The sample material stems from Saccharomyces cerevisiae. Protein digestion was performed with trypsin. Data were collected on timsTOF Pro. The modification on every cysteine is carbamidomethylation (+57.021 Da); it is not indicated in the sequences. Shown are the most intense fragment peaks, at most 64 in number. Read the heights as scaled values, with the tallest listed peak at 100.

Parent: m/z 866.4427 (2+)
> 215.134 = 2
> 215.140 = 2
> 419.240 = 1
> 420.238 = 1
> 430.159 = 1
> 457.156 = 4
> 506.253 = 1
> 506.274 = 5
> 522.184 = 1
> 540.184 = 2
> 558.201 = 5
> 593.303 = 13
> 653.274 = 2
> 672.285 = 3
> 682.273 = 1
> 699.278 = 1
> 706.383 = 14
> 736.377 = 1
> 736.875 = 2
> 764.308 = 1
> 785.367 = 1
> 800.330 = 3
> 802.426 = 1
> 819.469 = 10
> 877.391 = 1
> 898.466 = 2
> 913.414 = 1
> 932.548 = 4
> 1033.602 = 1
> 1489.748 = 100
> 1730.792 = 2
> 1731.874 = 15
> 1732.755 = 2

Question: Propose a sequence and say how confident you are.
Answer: EIPDDETIILSSPFR
Confidence: 99%

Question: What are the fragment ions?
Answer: 419.240: y3, 506.274: y4, 593.303: y5, 706.383: y6, 819.469: y7, 932.548: y8, 1033.602: y9, 1489.748: y13, 699.278: b6, 800.330: b7, 913.414: b8, 736.377: y13-H2O++, 736.875: y13-NH3++, 215.140: a2, 1731.874: p, 457.156: internal PDDE, 558.201: internal PDDET

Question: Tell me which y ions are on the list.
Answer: y3, y4, y5, y6, y7, y8, y9 and y13.

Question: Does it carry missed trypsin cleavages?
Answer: Missed cleavages: none.